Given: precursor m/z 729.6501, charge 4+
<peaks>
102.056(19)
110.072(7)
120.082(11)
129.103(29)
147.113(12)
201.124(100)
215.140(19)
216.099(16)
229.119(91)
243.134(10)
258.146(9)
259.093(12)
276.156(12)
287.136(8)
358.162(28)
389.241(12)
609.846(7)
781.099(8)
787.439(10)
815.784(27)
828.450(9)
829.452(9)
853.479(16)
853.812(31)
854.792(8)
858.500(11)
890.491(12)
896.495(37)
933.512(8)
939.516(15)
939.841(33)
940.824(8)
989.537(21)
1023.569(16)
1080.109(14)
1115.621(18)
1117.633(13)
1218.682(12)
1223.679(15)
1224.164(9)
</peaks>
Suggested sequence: VEELSQALSQKELEITKMDQLLLEK
Match confidence: confident
Chemical formula: C127H219N31O44S | Error: +4.8 ppm | Intensity explained: 81% | Bond coverage: 14 of 24 | Precursor neutral mass: 2914.571 Da | Order not fixed by the main ion series: S5-Q6, S9-I15, D19-L22
Peaks accounted for:
- 102.056: imm E
- 129.103: y1-H2O
- 147.113: y1
- 201.124: a2
- 215.140: int IT
- 216.099: int SQ
- 229.119: b2
- 243.134: int EL
- 258.146: y2-H2O
- 259.093: int EE
- 276.156: y2
- 287.136: int SQA
- 358.162: b3
- 389.241: y3
- 609.846: y10++
- 815.784: y21+++
- 853.479: y22+++
- 853.812: y22+++ iso1
- 858.500: y7
- 896.495: y23+++
- 939.516: y24+++
- 989.537: y8
- 1023.569: y17++
- 1080.109: y18++
- 1115.621: y19++
- 1117.633: y9
- 1218.682: y10

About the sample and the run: The material is from Homo sapiens. Sample conditions: extract: whole proteome; method: triplex SILAC (light/medium/heavy), basic reversed-phase fractionation, Q Exactive; silac mix: light DMSO, medium lenalidomide 1 uM, heavy lenalidomide 10 uM; fraction: 13. Digestion protease: trypsin. The fragmentation method was HCD.